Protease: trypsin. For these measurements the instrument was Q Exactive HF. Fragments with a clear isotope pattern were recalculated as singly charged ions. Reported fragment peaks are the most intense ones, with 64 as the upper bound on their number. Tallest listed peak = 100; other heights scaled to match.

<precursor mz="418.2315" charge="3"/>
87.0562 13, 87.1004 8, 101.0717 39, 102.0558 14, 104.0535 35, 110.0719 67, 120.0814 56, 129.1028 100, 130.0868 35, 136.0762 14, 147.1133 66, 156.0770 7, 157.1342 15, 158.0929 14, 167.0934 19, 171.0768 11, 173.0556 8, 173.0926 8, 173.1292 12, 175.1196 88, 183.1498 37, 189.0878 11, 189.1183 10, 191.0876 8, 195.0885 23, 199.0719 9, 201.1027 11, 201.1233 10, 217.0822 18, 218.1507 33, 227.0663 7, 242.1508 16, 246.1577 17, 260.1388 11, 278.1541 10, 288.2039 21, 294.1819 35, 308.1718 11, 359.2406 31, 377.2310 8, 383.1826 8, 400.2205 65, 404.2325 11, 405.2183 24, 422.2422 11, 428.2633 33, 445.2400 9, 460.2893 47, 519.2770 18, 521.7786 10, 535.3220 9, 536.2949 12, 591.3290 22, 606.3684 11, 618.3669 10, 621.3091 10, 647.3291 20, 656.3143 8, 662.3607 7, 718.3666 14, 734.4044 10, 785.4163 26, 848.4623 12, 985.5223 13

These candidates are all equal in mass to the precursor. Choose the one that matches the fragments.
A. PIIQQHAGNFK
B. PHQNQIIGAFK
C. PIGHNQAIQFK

C.

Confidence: very strong, 99%
Peaks accounted for:
- y1-H2O, 129.1028
- H immonium, 110.0719
- y1, 147.1133
- F immonium, 120.0814
- Q immonium, 101.0717
- a2, 183.1498
- y1-NH3, 130.0868
- y2, 294.1819
- b6, 647.3291
- b5, 519.2770
- b7, 718.3666
- N immonium, 87.0562
- y8, 985.5223
- y7, 848.4623
- y3, 422.2422
- y3-H2O, 404.2325
- int IGH, 308.1718
- y5, 606.3684
- b5 2+, 260.1388
- y9 2+, 521.7786
- y4, 535.3220